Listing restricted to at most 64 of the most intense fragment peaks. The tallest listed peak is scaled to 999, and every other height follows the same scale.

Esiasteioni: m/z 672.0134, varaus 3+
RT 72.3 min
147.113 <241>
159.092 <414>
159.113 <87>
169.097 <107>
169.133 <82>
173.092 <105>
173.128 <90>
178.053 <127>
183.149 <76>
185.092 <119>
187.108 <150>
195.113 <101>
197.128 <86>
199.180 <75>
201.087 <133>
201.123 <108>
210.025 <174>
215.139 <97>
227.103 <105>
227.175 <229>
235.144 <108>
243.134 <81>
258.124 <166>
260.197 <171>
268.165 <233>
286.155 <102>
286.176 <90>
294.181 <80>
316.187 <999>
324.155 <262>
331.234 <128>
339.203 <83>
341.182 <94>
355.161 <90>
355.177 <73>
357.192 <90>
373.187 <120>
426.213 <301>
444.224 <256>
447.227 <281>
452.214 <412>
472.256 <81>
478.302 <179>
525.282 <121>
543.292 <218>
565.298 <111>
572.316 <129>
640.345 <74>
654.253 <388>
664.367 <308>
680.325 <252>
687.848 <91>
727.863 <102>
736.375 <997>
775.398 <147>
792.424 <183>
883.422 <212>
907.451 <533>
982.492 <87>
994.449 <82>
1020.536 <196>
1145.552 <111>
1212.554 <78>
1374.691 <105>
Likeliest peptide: VSVWAPPEQIDQGEFALK (confident)
Mods: none
Theoretical neutral mass: 2013.0207 Da
Precursor error: -1.2 ppm
Explained intensity: 61%
Cleavages seen: 13 of 17
Measured neutral mass: 2013.018 Da
Order taken from the database: V1-S2, P7-Q9, G13-E14
Fragment annotation:
  147.113 y1
  159.092 immonium W
  159.113 a2
  169.097 b2-H2O
  187.108 b2
  195.113 PP internal
  227.103 PE internal
  258.124 WA internal
  260.197 y2
  268.165 b3-H2O
  286.155 VW internal
  286.176 b3
  324.155 PPE internal
  331.234 y3
  355.161 PEQ internal
  355.177 WAP internal
  357.192 VWA internal
  373.187 SVW internal
  444.224 SVWA internal
  452.214 PPEQ internal
  472.256 b4
  478.302 y4
  525.282 b5-H2O
  543.292 b5
  565.298 PPEQI internal
  640.345 b6
  664.367 y6
  680.325 PPEQID internal
  687.848 y12 2+
  727.863 y13-NH3 2+
  736.375 y13 2+
  775.398 y7-NH3
  792.424 y7
  907.451 y8
  1020.536 y9
  1374.691 y12

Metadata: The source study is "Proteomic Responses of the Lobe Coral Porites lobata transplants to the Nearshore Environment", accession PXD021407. Taxonomy: Porites lobata. Reciprocal transplant experiment with lobe coral colonies from a polluted nearshore site and a less polluted offshore site, testing whether the populations are locally adapted. Fragments of three colonies per population were back- or cross-transplanted for 30 days (4 origin-by-site treatments) and the coral host proteome was compared. The sample: material: coral fragment; extract: host S9 post-mitochondrial protein fraction, tryptic digest. Digestion protease: trypsin. Fragmentation by HCD; spectra measured on Q Exactive.